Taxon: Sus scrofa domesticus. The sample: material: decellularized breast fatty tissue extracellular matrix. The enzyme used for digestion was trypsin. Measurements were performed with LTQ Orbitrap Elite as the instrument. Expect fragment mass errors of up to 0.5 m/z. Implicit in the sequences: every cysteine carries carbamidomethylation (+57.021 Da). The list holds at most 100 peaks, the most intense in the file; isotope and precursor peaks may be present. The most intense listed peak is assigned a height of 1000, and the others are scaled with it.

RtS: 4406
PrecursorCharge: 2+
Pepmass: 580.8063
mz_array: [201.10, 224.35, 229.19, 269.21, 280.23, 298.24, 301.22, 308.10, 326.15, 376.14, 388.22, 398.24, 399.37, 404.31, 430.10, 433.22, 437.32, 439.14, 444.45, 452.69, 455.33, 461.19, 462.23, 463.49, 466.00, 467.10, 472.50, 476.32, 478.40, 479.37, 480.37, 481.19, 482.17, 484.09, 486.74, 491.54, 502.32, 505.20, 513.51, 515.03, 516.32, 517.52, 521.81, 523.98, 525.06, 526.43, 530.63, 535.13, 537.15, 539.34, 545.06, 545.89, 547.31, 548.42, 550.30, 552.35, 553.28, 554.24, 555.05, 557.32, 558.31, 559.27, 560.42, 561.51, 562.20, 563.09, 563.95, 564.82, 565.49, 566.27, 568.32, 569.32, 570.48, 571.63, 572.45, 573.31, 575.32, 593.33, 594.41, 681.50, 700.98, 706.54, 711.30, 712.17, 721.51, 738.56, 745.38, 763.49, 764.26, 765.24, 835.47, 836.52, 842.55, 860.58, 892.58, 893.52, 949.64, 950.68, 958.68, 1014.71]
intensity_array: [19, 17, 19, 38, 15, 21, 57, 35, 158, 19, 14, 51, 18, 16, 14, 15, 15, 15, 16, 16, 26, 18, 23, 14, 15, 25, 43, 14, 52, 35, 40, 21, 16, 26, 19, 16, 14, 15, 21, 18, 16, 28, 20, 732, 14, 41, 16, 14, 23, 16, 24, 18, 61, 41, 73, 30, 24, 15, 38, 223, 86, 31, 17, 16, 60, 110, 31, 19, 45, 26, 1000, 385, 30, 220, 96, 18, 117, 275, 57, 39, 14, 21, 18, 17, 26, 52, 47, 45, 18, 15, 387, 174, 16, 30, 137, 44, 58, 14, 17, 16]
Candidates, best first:
- GGPGGPGLP[+15.9949]GPPGK - 0.90
Mods: oxidation on P9
Calculated monoisotopic mass: 1159.5986 Da
Matched intensity: 69%
From protein: Collagen type III alpha 1 chain (COL3A1, A0A8D2BLC3)
Location: 603-616
Taxon: Sus scrofa
Observed mass: 1159.598 Da
Peaks accounted for:
m/z 269.21: b4
m/z 298.24: a5
m/z 301.22: y3
m/z 308.10: b5-H2O
m/z 326.15: b5
m/z 398.24: y4
m/z 399.37: y4 M+1
m/z 455.33: y5
m/z 462.23: b7-H2O
m/z 480.37: b7
m/z 523.98: y12 2+
m/z 550.30: y6-H2O
m/z 552.35: y13 2+
m/z 568.32: y6
m/z 569.32: y6 M+1
m/z 571.63: p-H2O 2+
m/z 575.32: b8-H2O
m/z 593.33: b8
m/z 594.41: b8 M+1
m/z 681.50: y7
m/z 738.56: y8
m/z 745.38: b10-H2O
m/z 763.49: b10
m/z 835.47: y9
m/z 836.52: y9 M+1
m/z 860.58: b11
m/z 892.58: y10
m/z 893.52: y10 M+1
m/z 949.64: y11
m/z 950.68: y11 M+1